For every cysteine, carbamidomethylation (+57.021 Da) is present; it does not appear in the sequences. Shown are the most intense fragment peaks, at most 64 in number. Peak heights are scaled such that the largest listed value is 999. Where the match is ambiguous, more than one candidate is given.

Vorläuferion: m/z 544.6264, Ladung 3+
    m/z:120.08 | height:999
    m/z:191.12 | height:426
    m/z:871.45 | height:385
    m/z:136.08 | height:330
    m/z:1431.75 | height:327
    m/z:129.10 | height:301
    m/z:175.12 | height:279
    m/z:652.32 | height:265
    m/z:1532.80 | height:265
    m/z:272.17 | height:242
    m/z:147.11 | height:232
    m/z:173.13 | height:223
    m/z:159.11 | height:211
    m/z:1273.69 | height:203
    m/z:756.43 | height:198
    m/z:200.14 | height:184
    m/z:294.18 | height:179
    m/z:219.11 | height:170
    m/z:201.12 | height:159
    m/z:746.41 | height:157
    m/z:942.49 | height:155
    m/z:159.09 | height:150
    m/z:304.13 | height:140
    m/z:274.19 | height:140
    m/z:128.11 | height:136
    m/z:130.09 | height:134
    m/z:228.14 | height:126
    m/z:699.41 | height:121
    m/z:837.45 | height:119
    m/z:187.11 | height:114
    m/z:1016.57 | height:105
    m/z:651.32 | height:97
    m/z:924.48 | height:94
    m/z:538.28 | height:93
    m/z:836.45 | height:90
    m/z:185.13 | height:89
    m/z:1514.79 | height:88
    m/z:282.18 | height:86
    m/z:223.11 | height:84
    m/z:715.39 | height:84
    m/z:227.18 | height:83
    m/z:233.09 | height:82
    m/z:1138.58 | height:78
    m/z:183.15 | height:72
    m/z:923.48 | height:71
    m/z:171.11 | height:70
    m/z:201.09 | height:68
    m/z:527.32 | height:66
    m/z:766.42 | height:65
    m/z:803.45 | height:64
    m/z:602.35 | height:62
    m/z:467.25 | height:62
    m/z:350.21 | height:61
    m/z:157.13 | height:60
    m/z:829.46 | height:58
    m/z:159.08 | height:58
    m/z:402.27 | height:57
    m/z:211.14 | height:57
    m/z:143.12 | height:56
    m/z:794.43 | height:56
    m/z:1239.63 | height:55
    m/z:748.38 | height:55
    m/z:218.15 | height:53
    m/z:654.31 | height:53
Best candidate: VTGTWAGRPVNAQFK, confident, 99%
Modifications: none
Calculated monoisotopic mass: 1630.8580 Da
Share of listed intensity explained: 36%
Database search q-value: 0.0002
Protein: Transglutaminase-activating metalloprotease inhibitor (sti1, A0ABY3Z1K7)
Position in protein: 137-151
Neutral mass: 1630.857 Da
Fragment ions: y1 = 147.11, y2 = 294.18, y7 = 803.45, y9 = 1016.57, y11 = 1273.69, y13 = 1431.75, y14 = 1532.80, b2 = 201.12, y1-H2O = 129.10, y1-NH3 = 130.09, y14-H2O = 1514.79, a2 = 173.13, immonium F = 120.08, immonium W = 159.09

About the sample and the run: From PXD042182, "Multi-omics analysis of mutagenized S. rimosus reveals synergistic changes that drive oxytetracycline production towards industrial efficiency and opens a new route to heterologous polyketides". The sample under study is from Streptomyces rimosus subsp. rimosus. Recorded for this sample: material: cells. Cleavage enzyme: trypsin. Measured on Q Exactive HF. Peaks come from MaxQuant's processed lists, in which most multiply charged fragments are given as 1+.